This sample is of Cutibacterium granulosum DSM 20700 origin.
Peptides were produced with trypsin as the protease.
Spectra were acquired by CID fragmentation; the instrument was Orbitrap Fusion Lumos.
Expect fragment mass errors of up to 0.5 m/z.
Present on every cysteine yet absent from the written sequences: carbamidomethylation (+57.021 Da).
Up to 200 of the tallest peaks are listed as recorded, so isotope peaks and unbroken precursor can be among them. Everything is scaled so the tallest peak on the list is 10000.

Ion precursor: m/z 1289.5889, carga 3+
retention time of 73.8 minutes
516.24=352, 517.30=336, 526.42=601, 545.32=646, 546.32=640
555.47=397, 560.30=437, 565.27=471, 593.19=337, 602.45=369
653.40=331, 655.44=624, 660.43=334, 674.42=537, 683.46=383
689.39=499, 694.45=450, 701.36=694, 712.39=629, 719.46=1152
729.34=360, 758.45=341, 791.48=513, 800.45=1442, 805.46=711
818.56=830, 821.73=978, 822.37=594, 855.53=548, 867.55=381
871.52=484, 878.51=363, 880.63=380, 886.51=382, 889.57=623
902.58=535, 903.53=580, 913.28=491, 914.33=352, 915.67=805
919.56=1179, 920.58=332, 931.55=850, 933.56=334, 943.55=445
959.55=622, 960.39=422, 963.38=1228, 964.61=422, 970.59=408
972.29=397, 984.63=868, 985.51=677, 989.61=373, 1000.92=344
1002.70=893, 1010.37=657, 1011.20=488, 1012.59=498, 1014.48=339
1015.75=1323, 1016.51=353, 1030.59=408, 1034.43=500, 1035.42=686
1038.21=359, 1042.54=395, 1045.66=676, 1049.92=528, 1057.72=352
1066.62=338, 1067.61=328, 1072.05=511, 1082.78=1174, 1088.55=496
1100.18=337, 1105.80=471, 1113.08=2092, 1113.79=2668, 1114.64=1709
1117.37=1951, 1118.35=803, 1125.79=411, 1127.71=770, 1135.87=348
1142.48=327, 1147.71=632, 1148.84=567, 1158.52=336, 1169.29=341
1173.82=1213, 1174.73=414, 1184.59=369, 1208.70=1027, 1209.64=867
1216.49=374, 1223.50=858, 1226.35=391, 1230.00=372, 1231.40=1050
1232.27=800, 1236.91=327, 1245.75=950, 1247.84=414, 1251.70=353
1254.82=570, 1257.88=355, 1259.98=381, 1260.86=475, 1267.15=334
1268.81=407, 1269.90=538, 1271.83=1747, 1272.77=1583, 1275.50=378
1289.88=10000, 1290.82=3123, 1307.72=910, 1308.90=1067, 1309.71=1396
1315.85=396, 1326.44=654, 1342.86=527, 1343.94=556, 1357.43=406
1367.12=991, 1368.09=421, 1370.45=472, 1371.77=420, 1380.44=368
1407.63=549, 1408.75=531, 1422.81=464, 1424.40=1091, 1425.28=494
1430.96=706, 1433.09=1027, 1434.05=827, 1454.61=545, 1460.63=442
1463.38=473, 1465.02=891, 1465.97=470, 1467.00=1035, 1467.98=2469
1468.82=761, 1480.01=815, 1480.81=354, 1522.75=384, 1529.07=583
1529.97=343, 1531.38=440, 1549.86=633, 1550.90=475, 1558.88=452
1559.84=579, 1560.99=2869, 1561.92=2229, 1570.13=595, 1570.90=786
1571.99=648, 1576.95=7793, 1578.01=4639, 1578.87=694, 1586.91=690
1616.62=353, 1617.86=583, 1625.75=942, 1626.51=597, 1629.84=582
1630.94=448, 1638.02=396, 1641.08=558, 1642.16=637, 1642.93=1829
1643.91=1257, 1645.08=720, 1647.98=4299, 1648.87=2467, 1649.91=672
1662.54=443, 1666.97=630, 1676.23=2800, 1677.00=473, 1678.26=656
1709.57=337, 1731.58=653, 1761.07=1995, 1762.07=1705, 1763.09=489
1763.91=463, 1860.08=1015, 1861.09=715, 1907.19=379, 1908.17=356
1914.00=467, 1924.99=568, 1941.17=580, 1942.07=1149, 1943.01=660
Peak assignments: y(5) 545.32; y(6) 660.43; y(7) 791.48; y(8) 919.56; y(9) 1034.43; y(10) 1147.71; y(13) 1549.86; y(17)²⁺ 1010.37; y(20)²⁺ 1173.82; y(21)²⁺ 1231.40; y(24)²⁺ 1367.12; y(25)²⁺ 1424.40; y(26)²⁺ 1467.98; y(27)²⁺ 1560.99; y(29)²⁺ 1676.23; b(8) 933.56; y(19)²⁺ or b(10)-H2O 1117.37; b(23)-H2O²⁺ or y(22)-H2O²⁺ 1271.83; y(11) or b(12) 1307.72; y(8) iso1 920.58; y(10) iso1 1148.84; y(13) iso1 1550.90
Interpretation: SIGMQTEWSDDGVDLTLTRPDELCLDQMDIDAAR
Probability: 99%
Modified residues: only the fixed ones
Monoisotopic mass: 3865.7445 Da
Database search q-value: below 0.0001
Stretches of unproven order: S1-Q5, T6-E7, D11-V13, L15-L17, T18-D21, E22-C24, I30-R34